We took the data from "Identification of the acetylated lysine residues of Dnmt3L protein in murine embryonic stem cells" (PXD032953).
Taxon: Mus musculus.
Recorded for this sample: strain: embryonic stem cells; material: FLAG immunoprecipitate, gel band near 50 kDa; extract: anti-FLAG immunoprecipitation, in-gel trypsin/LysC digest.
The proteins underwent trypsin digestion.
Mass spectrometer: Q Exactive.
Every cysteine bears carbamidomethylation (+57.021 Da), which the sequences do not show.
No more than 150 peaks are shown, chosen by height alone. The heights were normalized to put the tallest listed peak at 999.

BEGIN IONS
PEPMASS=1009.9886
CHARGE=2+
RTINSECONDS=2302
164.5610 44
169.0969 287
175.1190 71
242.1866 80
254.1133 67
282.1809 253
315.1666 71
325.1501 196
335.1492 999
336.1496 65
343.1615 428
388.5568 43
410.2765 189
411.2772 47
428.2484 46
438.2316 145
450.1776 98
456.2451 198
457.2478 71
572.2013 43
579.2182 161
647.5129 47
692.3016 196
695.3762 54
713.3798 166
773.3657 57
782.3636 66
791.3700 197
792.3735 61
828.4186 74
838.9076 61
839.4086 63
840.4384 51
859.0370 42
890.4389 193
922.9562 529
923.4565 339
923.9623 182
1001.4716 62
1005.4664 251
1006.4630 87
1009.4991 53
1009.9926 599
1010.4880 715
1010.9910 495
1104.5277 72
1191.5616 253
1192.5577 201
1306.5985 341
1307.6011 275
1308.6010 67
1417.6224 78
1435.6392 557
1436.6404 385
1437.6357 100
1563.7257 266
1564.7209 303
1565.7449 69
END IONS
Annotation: no assignments
Assignment: no reliable match
Precursor neutral mass: 2017.963 Da